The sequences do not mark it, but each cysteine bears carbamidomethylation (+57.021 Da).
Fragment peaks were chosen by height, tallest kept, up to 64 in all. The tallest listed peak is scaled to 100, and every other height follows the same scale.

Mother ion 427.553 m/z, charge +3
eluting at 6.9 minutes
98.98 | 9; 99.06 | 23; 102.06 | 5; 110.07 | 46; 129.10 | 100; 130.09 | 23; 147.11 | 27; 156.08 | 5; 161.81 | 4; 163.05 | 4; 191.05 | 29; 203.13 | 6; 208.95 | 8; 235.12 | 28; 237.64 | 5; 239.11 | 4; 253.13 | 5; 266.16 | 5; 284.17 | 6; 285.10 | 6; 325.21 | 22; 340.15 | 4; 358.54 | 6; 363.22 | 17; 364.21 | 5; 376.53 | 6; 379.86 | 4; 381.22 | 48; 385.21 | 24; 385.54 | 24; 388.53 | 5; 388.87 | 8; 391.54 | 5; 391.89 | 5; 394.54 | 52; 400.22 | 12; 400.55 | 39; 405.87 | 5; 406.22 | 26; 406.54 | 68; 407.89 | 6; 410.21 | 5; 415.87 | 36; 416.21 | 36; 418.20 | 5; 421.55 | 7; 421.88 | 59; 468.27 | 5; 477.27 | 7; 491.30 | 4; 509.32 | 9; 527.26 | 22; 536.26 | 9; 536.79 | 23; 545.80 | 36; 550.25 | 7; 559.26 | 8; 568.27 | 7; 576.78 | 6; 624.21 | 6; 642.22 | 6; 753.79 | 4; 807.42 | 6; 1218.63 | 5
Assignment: (carb)-M(ox)HTETIKPHK
How sure: 99%
Modifications: carbamylation on the N-terminus and oxidation on M1; Calculated monoisotopic mass: 1279.6343 Da; Protein: Zinc finger protein 384 (ZNF384, Q8TF68); Position in protein: 309-318; Observed mass: 1279.637 Da; Residues whose order the peaks leave open: T3-I6
What each peak is:
129.10 → y1-H2O
421.88 → precursor-NH3+++
381.22 → y3
110.07 → immonium H
545.80 → y9++
191.05 → b1
147.11 → y1
130.09 → y1-NH3
536.79 → y9-H2O++
363.22 → y3-H2O
509.32 → y4
559.26 → b9-NH3++
421.55 → precursor-H2O+++
477.27 → y8++
284.17 → y2
266.16 → y2-H2O
468.27 → y8-H2O++
364.21 → y9+++
102.06 → immonium E
163.05 → a1

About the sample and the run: The sample comes from Homo sapiens. Proteolysis was carried out with trypsin. Ions fragmented via HCD.